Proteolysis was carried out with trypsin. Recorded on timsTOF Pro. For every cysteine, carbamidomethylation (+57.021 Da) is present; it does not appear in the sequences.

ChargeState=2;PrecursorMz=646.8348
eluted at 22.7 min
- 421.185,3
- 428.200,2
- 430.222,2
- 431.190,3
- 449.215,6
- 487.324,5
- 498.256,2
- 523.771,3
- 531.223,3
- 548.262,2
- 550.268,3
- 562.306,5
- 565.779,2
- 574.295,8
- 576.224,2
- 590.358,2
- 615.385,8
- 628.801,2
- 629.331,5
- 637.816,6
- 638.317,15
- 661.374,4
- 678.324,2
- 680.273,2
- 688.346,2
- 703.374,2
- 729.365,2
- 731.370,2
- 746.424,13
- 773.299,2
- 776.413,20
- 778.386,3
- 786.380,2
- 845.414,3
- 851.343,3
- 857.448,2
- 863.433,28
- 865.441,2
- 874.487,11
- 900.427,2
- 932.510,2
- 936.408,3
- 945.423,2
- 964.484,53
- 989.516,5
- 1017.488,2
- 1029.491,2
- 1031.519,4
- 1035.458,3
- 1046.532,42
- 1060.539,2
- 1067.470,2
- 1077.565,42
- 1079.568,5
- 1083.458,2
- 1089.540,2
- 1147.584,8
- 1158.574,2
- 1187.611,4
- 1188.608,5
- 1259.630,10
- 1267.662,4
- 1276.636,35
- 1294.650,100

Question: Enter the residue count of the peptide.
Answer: Peptide length = 12 residues.

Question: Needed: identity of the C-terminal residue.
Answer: K, lysine.

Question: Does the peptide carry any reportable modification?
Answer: Nope.

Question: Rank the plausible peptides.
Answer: SQITSDVIGNMK
How sure: confident, 99%

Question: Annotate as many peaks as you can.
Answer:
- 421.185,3 [n/a]
- 428.200,2 [n/a]
- 430.222,2 [n/a]
- 431.190,3 [n/a]
- 449.215,6 [y4]
- 487.324,5 [n/a]
- 498.256,2 [n/a]
- 523.771,3 [n/a]
- 531.223,3 [n/a]
- 548.262,2 [n/a]
- 550.268,3 [n/a]
- 562.306,5 [y5]
- 565.779,2 [n/a]
- 574.295,8 [n/a]
- 576.224,2 [n/a]
- 590.358,2 [n/a]
- 615.385,8 [n/a]
- 628.801,2 [n/a]
- 629.331,5 [n/a]
- 637.816,6 [n/a]
- 638.317,15 [precursor-NH3(2+)]
- 661.374,4 [y6]
- 678.324,2 [n/a]
- 680.273,2 [n/a]
- 688.346,2 [n/a]
- 703.374,2 [n/a]
- 729.365,2 [n/a]
- 731.370,2 [b7]
- 746.424,13 [n/a]
- 773.299,2 [n/a]
- 776.413,20 [y7]
- 778.386,3 [n/a]
- 786.380,2 [n/a]
- 845.414,3 [y8-H2O]
- 851.343,3 [n/a]
- 857.448,2 [n/a]
- 863.433,28 [y8]
- 865.441,2 [n/a]
- 874.487,11 [n/a]
- 900.427,2 [n/a]
- 932.510,2 [n/a]
- 936.408,3 [n/a]
- 945.423,2 [n/a]
- 964.484,53 [y9]
- 989.516,5 [n/a]
- 1017.488,2 [n/a]
- 1029.491,2 [n/a]
- 1031.519,4 [n/a]
- 1035.458,3 [n/a]
- 1046.532,42 [n/a]
- 1060.539,2 [y10-NH3]
- 1067.470,2 [n/a]
- 1077.565,42 [y10]
- 1079.568,5 [n/a]
- 1083.458,2 [n/a]
- 1089.540,2 [n/a]
- 1147.584,8 [n/a]
- 1158.574,2 [n/a]
- 1187.611,4 [y11-H2O]
- 1188.608,5 [y11-NH3]
- 1259.630,10 [n/a]
- 1267.662,4 [n/a]
- 1276.636,35 [n/a]
- 1294.650,100 [n/a]

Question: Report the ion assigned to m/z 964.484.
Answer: Peak at m/z 964.484, assigned y9: the last 9 residues (TSDVIGNMK), charge 1+.

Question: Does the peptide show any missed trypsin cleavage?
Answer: There are none.

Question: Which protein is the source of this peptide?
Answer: Secreted protein (L917_01272, W2M053), residues 324 to 335; it is shared, with other genes numbering 4.

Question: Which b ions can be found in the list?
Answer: b7.